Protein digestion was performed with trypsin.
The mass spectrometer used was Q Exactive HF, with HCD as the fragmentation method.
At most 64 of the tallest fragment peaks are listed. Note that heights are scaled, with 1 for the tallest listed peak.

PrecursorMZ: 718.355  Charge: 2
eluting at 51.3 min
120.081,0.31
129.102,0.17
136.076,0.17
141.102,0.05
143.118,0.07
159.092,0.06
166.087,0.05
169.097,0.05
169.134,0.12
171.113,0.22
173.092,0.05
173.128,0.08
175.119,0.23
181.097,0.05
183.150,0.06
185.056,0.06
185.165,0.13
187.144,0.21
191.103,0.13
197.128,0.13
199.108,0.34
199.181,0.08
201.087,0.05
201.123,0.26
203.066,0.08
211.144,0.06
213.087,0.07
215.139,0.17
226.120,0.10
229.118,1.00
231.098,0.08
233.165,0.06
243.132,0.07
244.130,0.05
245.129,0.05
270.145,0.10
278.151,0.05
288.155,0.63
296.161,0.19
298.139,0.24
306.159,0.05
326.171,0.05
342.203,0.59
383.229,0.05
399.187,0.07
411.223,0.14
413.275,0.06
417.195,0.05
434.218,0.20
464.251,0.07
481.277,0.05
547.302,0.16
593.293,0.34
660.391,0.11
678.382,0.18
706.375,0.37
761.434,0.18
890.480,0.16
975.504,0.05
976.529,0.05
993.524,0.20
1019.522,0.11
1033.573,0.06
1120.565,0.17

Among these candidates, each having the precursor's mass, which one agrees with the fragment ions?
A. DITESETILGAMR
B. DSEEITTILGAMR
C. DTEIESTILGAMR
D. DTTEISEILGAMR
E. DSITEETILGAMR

Best fit: E

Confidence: 90%
Assigned peaks: 288.16 = a3; 298.14 = b3-H2O; 175.12 = y1; 434.22 = y4; 761.43 = y7; 1120.57 = y10; 890.48 = y8; 547.30 = y5; 1019.52 = y9; 660.39 = y6; 203.07 = b2; 399.19 = b4-H2O; 185.06 = b2-H2O; 417.20 = b4; 306.16 = y2